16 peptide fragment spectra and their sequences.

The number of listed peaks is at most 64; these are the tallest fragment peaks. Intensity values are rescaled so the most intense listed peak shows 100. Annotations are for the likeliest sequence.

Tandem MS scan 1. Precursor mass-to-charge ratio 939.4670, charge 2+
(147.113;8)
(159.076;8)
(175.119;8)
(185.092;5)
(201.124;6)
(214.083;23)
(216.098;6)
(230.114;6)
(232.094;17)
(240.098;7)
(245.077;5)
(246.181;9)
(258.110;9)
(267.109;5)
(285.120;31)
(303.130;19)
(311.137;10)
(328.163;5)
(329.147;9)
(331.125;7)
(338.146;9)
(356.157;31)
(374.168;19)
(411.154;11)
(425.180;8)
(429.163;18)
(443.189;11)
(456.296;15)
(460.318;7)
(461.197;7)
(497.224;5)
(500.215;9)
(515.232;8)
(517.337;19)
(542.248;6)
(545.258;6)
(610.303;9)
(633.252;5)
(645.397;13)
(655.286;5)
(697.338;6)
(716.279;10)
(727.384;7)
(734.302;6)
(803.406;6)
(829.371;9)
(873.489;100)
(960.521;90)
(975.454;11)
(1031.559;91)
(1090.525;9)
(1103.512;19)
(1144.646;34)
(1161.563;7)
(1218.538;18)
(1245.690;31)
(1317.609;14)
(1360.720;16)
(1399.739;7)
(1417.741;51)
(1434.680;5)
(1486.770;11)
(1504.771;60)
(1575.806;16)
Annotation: 147.11 [y1] | 246.18 [y2] | 460.32 [y4] | 517.34 [y5] | 645.40 [y6] | 873.49 [y8] | 960.52 [y9] | 1031.56 [y10] | 1144.65 [y11] | 1245.69 [y12] | 1360.72 [y13] | 1417.74 [y14] | 1504.77 [y15] | 1575.81 [y16] | 232.09 [b3] | 303.13 [b4] | 374.17 [b5] | 461.20 [b6] | 633.25 [b8] | 734.30 [b9] | 1399.74 [y14-H2O] | 1486.77 [y15-H2O] | 214.08 [b3-H2O] | 285.12 [b4-H2O] | 356.16 [b5-H2O] | 443.19 [b6-H2O] | 500.22 [b7-H2O] | 829.37 [b10-H2O] | 159.08 [int SA] | 185.09 [int SP] | 216.10 [int GSA] | 230.11 [int SAA] | 331.13 [int ASGD] | 515.23 [int PMQGT]
Possible identities:
1. SGSAASGDTLASPMQGTIVK [almost certain]

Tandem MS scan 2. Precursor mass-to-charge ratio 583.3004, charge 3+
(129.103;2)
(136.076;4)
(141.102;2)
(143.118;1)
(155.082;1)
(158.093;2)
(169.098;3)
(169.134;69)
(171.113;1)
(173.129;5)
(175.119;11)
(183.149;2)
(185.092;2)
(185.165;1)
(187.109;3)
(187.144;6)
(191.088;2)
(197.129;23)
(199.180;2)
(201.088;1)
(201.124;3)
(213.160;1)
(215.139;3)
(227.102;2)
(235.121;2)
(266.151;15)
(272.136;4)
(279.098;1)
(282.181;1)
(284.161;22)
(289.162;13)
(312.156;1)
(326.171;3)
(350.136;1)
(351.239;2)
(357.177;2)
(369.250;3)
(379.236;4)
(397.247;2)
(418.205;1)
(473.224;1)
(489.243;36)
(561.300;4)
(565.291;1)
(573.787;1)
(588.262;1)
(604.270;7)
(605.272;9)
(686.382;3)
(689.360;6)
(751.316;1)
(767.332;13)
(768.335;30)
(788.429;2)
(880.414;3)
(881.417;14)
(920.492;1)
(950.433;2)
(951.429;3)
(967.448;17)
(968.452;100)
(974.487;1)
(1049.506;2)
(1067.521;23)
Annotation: 175.12 [y1] | 561.30 [y5] | 689.36 [y6] | 788.43 [y7] | 974.49 [y9] | 215.14 [b2] | 158.09 [y1-NH3] | 197.13 [b2-H2O] | 284.16 [b3-H2O] | 187.14 [a2]
Possible identities:
1. TISPIDFDAVQASVER [highly likely]

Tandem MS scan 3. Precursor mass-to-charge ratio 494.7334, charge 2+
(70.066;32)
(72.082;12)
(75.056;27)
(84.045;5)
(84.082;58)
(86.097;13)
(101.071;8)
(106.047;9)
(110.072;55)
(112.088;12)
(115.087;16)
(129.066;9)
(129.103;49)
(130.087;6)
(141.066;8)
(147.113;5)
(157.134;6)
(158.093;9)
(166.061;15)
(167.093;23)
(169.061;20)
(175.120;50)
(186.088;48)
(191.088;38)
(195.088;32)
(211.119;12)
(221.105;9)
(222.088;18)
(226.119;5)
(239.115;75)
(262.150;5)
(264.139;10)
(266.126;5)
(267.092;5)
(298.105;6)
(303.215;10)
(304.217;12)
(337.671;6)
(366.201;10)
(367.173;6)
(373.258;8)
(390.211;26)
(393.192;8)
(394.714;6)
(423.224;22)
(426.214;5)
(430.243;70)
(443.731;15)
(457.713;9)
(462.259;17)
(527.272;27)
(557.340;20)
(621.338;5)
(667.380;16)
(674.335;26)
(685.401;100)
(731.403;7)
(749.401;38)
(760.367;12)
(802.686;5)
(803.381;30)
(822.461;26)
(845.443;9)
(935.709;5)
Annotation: 175.12 [y1] | 262.15 [y2] | 390.21 [y3] | 527.27 [y4] | 264.14 [y4^2] | 674.34 [y5] | 337.67 [y5^2] | 803.38 [y6] | 186.09 [b2] | 393.19 [y6-H2O^2] | 457.71 [y7-NH3^2] | 169.06 [b2-NH3] | 298.11 [b3-NH3] | 158.09 [a2] | 84.05 [Imm-E-H2O] | 101.07 [Imm-Q] | 110.07 [Imm-H] | 112.09 [Imm-R-NH3]
Possible identities:
1. GQEFHQSR [almost certain]

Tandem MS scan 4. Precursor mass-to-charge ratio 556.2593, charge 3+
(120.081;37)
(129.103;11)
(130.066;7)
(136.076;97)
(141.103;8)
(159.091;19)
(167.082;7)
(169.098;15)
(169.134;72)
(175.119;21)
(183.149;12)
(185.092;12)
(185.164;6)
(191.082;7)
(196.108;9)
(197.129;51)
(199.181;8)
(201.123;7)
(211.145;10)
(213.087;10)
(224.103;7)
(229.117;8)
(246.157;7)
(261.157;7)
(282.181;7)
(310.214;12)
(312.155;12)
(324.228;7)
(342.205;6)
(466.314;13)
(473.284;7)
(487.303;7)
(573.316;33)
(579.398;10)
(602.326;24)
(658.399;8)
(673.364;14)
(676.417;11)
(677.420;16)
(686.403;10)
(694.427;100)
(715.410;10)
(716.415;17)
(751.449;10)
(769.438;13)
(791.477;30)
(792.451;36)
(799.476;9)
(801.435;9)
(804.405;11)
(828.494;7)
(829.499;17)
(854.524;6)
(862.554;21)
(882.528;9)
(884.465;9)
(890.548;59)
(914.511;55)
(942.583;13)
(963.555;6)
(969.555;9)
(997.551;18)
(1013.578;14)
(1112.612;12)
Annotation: 175.12 [y1] | 246.16 [y2] | 487.30 [y4] | 602.33 [y5] | 673.36 [y6] | 804.41 [y7] | 120.08 [Imm-F] | 159.09 [Imm-W]
Possible identities:
1. TGDQFWQMADQLAR [highly likely]

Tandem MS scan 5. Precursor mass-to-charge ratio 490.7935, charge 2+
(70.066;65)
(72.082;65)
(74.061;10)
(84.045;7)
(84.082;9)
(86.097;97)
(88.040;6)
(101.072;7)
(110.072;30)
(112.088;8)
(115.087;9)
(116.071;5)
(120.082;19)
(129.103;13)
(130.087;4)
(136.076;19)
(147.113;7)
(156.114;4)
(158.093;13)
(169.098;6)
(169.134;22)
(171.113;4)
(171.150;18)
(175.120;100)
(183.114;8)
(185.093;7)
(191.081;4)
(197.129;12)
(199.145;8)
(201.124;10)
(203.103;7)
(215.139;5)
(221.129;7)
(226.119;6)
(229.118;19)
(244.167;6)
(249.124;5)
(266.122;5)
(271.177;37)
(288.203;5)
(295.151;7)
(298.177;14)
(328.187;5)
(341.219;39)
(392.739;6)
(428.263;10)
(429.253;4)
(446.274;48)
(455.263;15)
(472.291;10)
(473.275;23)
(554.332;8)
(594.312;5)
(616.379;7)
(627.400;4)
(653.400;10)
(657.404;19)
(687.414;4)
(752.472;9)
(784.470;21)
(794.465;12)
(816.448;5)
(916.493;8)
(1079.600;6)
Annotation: 147.11 [y1] | 244.17 [y2] | 341.22 [y3] | 455.26 [y4] | 554.33 [y5] | 653.40 [y6] | 752.47 [y7] | 229.12 [b2] | 328.19 [b3] | 129.10 [y1-H2O] | 130.09 [y1-NH3] | 201.12 [a2] | 70.07 [Imm-P] | 72.08 [Imm-V] | 84.08 [Imm-K-NH3] | 86.10 [Imm-L/I] | 88.04 [Imm-D]
Possible identities:
1. LDVVVNPPK [almost certain]

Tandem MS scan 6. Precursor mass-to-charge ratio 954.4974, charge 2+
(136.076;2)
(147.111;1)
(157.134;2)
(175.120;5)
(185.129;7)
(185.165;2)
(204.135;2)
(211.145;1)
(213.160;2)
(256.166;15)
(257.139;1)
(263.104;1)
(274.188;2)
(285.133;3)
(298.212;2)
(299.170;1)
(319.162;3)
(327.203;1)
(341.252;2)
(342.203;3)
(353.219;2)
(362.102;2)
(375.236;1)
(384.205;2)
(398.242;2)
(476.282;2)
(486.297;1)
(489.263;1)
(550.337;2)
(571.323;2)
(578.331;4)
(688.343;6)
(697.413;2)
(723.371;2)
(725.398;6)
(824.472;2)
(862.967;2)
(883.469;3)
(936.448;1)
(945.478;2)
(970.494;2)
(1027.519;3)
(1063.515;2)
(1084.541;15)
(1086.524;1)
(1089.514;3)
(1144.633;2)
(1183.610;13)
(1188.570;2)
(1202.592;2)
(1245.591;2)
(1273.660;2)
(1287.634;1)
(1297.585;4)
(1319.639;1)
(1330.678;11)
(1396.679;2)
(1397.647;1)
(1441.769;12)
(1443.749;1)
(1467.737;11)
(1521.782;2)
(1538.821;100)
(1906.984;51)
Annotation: 175.12 [y1] | 274.19 [y2] | 571.32 [y5] | 883.47 [y8] | 970.49 [y9] | 1027.52 [y10] | 1084.54 [y11] | 1183.61 [y12] | 1330.68 [y13] | 1467.74 [y14] | 342.20 [b3] | 578.33 [b5] | 725.40 [b6] | 824.47 [b7] | 550.34 [a5] | 384.21 [int VHF]
Possible identities:
1. LDLVHFVGGSPNTPAEVR [highly likely]

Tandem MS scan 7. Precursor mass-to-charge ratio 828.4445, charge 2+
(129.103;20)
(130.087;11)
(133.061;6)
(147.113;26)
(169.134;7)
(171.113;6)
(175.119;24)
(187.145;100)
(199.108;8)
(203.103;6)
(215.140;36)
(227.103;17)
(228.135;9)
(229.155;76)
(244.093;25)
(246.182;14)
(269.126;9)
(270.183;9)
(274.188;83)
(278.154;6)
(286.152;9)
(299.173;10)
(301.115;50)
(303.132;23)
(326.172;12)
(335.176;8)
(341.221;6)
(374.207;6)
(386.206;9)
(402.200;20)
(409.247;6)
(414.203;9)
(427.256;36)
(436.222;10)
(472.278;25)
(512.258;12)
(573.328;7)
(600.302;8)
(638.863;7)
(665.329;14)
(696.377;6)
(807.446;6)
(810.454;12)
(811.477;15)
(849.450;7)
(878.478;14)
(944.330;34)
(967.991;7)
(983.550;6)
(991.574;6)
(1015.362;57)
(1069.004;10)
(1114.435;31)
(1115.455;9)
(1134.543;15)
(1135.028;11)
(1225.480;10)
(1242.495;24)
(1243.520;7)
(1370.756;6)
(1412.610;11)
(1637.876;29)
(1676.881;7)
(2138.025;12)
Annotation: 147.11 [y1] | 278.15 [y2] | 335.18 [y3] | 436.22 [y4] | 665.33 [y7] | 849.45 [y9] | 1370.76 [y14] | 286.15 [b2] | 807.45 [b7] | 878.48 [b8] | 991.57 [b9] | 129.10 [y1-H2O] | 130.09 [y1-NH3] | 269.13 [b2-NH3]
Possible identities:
1. ERPEPVVAIGTATGMK [highly likely]

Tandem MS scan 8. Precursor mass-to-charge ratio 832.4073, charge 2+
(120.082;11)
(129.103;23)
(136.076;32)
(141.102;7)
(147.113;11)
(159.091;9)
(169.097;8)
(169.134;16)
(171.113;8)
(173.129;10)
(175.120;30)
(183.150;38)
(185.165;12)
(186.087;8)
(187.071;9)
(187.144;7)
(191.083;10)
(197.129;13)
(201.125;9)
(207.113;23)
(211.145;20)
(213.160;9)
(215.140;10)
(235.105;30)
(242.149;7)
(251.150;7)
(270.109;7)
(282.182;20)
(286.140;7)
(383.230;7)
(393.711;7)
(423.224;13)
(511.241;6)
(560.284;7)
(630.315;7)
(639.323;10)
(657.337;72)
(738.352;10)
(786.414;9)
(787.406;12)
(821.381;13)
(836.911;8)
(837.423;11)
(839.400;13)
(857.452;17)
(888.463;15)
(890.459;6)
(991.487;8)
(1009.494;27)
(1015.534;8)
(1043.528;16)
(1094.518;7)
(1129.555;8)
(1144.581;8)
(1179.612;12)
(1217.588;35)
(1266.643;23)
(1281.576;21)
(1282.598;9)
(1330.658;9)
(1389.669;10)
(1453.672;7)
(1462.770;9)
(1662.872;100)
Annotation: 147.11 [y1] | 423.22 [y3] | 560.28 [y4] | 657.34 [y5] | 857.45 [y7] | 1043.53 [y8] | 1144.58 [y9] | 235.11 [b2] | 129.10 [y1-H2O] | 639.32 [y5-H2O] | 207.11 [a2] | 286.14 [int AVD] | 120.08 [Imm-F] | 136.08 [Imm-Y] | 159.09 [Imm-W]
Possible identities:
1. YAVDATWTVPHFEK [almost certain]

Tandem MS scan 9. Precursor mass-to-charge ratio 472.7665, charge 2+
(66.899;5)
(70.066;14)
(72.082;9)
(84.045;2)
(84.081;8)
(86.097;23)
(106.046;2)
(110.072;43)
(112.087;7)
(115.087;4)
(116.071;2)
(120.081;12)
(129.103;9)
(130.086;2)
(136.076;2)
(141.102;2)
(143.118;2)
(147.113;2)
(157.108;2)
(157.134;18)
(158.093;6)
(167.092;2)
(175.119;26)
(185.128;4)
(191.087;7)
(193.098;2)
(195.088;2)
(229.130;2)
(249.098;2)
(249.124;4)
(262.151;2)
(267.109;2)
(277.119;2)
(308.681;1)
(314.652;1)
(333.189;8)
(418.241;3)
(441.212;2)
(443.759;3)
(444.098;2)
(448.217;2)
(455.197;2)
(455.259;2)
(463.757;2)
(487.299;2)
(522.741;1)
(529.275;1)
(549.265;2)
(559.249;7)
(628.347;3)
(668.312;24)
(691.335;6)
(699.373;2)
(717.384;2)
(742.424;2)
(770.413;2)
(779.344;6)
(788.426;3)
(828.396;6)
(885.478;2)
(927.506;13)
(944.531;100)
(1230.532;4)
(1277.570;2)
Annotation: 175.12 [y1] | 487.30 [y5] | 717.38 [y7] | 788.43 [y8] | 529.28 [b5] | 628.35 [b6] | 699.37 [b7] | 770.41 [b8] | 157.11 [y1-H2O] | 158.09 [y1-NH3] | 229.13 [y2-NH3] | 441.21 [b4-NH3] | 742.42 [a8] | 463.76 [prec-H2O^2] | 944.53 [prec] | 72.08 [Imm-V] | 84.05 [Imm-E-H2O] | 112.09 [Imm-R-NH3]
Possible identities:
1. RATEAVAAR [highly likely]

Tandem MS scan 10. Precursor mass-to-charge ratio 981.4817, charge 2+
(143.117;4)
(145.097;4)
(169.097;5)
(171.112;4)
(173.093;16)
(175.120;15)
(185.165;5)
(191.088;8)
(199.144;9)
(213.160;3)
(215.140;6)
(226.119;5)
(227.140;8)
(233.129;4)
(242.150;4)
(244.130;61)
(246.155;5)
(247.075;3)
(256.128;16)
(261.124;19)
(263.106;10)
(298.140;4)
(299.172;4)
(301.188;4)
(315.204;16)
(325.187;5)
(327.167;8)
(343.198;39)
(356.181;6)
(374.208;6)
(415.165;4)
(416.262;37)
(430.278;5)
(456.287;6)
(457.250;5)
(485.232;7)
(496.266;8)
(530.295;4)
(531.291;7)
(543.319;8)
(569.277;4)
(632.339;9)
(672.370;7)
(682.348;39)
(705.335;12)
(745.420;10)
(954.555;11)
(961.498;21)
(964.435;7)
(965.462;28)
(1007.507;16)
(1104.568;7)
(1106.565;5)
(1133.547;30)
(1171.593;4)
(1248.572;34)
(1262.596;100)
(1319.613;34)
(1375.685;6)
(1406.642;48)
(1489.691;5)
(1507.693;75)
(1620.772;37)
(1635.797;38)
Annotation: 175.12 [y1] | 496.27 [y4] | 682.35 [y5] | 965.46 [y8] | 1262.60 [y11] | 1375.69 [y12] | 1635.80 [y14] | 256.13 [b3] | 327.17 [b4] | 569.28 [b6-H2O] | 299.17 [a4] | 226.12 [int GPA] | 298.14 [int PAE] | 374.21 [int PYL]
Possible identities:
1. TGPAPYLPAEPADWPHSR [highly likely]

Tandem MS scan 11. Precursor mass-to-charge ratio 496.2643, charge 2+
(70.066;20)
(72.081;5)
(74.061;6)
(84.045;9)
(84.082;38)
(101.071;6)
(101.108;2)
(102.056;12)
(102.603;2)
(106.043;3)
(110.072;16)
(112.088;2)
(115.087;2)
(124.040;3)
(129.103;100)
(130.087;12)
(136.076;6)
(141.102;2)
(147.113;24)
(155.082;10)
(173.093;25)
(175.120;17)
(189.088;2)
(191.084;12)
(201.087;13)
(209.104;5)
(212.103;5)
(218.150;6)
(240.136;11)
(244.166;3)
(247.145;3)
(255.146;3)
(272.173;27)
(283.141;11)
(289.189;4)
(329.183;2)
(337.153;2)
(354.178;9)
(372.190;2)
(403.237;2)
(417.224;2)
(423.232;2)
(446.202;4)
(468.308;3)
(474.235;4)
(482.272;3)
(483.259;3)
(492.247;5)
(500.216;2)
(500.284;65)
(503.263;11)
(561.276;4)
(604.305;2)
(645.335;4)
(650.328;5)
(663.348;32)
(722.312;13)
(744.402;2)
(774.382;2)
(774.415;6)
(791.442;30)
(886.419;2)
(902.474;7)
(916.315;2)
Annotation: 147.11 [y1] | 218.15 [y2] | 289.19 [y3] | 500.28 [y5] | 663.35 [y6] | 791.44 [y7] | 201.09 [b2] | 329.18 [b3] | 492.25 [b4] | 774.38 [b7] | 129.10 [y1-H2O] | 130.09 [y1-NH3] | 483.26 [y5-NH3] | 774.42 [y7-NH3] | 902.47 [y8-H2O] | 474.24 [b4-H2O] | 173.09 [a2] | 212.10 [int PN] | 283.14 [int PNA] | 354.18 [int PNAA] | 446.20 [int YPNA] | 503.26 [int KYPN] | 70.07 [Imm-P] | 84.05 [Imm-E-H2O] | 84.08 [Imm-K-NH3] | 101.11 [Imm-K] | 102.06 [Imm-E] | 136.08 [Imm-Y]
Possible identities:
1. AEKYPNAAK [almost certain]

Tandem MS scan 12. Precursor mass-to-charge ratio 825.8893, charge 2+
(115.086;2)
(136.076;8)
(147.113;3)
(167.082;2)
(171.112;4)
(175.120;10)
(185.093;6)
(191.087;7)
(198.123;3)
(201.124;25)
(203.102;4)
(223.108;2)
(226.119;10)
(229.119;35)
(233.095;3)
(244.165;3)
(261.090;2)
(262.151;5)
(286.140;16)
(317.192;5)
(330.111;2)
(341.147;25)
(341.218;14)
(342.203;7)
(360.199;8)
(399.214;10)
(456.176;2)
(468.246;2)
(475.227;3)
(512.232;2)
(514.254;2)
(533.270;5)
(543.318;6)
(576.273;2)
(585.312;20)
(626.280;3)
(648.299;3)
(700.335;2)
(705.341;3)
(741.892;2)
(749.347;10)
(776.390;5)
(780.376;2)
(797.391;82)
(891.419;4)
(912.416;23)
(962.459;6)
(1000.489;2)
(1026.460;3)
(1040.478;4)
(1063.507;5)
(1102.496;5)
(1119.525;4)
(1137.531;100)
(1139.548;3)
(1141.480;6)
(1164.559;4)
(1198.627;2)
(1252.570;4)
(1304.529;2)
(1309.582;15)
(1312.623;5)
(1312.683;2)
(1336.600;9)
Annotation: 175.12 [y1] | 262.15 [y2] | 399.21 [y3] | 585.31 [y5] | 700.34 [y6] | 797.39 [y7] | 912.42 [y8] | 1040.48 [y9] | 1137.53 [y10] | 1309.58 [y12] | 229.12 [b2] | 342.20 [b3] | 514.25 [b5] | 1252.57 [b12] | 512.23 [y9-NH3^2] | 1119.53 [y10-H2O] | 201.12 [a2] | 171.11 [int LG] | 198.12 [int PQ-CO] | 226.12 [int PQ] | 286.14 [int LGD] | 341.15 [int DPQ] | 456.18 [int DPQD]
Possible identities:
1. DLLGDPQDPDSVHSR [almost certain]

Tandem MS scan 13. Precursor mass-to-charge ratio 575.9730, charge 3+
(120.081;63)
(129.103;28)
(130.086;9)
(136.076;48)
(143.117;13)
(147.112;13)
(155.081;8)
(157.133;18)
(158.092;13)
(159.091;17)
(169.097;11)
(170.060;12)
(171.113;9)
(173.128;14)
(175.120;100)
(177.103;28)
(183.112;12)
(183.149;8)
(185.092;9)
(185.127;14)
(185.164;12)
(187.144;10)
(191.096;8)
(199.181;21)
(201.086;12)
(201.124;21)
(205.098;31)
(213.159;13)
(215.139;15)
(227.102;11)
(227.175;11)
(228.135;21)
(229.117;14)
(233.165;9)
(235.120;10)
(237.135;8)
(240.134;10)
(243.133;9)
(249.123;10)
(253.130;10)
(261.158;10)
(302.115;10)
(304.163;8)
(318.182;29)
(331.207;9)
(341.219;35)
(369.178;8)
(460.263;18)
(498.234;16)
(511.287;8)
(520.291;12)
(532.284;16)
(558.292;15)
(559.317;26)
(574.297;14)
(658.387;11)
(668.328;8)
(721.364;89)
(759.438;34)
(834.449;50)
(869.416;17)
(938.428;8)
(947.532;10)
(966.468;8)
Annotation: 175.12 [y1] | 331.21 [y3] | 559.32 [y5] | 658.39 [y6] | 759.44 [y7] | 185.13 [b2] | 668.33 [b7] | 158.09 [y1-NH3] | 721.36 [b8-H2O] | 157.13 [a2] | 240.13 [int PAA] | 369.18 [int PAAE]
Possible identities:
1. LAEADPAAEVTVDLVGR [highly likely]

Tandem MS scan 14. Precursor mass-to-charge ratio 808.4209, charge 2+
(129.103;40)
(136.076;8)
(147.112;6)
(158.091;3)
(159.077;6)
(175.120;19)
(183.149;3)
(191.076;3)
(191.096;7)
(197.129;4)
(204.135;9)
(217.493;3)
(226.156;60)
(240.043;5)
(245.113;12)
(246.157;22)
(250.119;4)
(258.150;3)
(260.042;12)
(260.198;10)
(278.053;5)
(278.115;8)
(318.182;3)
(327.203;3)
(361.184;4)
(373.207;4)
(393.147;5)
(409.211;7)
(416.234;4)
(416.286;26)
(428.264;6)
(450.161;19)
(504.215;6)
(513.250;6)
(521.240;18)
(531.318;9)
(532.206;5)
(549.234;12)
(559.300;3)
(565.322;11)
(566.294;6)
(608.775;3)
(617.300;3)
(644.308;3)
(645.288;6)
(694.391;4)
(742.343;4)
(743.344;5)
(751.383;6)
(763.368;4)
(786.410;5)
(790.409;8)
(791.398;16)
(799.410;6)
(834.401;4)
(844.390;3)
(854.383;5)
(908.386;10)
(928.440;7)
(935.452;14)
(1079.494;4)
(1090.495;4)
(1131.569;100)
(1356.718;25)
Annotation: 175.12 [y1] | 246.16 [y2] | 361.18 [y3] | 834.40 [y8] | 935.45 [y9] | 1131.57 [y11] | 566.29 [y11^2] | 1356.72 [y13] | 159.08 [b2] | 158.09 [y1-NH3] | 799.41 [prec-H2O^2] | 327.20 [int TPK]
Possible identities:
1. SATPKPVTSLSADDAR [almost certain]

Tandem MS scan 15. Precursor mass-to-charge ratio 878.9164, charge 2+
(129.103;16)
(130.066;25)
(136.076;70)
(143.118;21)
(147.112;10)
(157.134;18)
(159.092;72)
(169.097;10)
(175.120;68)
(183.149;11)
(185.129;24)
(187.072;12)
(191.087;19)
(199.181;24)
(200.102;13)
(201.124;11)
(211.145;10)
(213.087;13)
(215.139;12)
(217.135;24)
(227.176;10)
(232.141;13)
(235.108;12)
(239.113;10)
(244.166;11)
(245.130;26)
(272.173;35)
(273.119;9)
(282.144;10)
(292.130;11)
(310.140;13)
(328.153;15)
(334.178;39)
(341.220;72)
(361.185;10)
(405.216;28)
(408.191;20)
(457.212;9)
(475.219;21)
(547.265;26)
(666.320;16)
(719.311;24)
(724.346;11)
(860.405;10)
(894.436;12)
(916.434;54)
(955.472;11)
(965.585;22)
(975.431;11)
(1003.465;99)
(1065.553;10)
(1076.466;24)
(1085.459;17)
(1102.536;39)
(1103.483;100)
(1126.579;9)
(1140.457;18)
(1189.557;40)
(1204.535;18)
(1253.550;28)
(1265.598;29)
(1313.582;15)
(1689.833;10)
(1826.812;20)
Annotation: 175.12 [y1] | 1140.46 [y9] | 1253.55 [y10] | 334.18 [b3] | 405.22 [b4] | 1076.47 [y9-CH4SO] | 1189.56 [y10-CH4SO] | 143.12 [a2] | 136.08 [Imm-Y] | 159.09 [Imm-W]
Possible identities:
1. GLYAVLTDEGWETM[Oxidation]R [highly likely]

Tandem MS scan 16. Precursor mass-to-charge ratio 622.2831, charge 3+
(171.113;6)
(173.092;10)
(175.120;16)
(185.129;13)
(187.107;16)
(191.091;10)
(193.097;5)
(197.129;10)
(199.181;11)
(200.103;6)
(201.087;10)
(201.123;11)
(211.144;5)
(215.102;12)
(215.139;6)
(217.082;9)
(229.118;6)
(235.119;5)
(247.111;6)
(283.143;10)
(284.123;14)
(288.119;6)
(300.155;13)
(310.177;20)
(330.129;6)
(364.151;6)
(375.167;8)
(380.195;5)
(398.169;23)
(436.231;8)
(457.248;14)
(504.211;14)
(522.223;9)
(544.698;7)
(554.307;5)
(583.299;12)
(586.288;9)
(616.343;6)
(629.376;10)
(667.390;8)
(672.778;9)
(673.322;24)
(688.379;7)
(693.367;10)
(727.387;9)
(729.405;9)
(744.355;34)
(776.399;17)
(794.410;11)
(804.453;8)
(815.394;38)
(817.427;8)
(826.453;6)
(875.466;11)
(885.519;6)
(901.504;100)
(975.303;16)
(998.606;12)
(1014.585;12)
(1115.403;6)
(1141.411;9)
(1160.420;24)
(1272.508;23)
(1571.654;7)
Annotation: 175.12 [y1] | 436.23 [y4] | 583.30 [y5] | 815.39 [y7] | 215.10 [b2] | 522.22 [y9-H2O^2] | 187.11 [a2]
Possible identities:
1. DVQTFAAAMDTMFGGFR [highly likely]

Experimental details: Sample: Streptomyces rimosus subsp. rimosus. Multi-omics comparison of wild-type Streptomyces rimosus with a classical-mutagenesis oxytetracycline hyperproducer, and a derivative in which the oxytetracycline cluster was deleted, grown in mannitol minimal medium. Label-free proteomes were taken during the oxytetracycline production phase (24 h) in biological triplicates. The runs here are MaxQuant peak-list partitions that each contain spectra from all samples. The digest was prepared with trypsin. Spectra were acquired on Q Exactive HF. These are deconvoluted peaks, so an ion of higher charge, the precursor included, can appear at its 1+ m/z.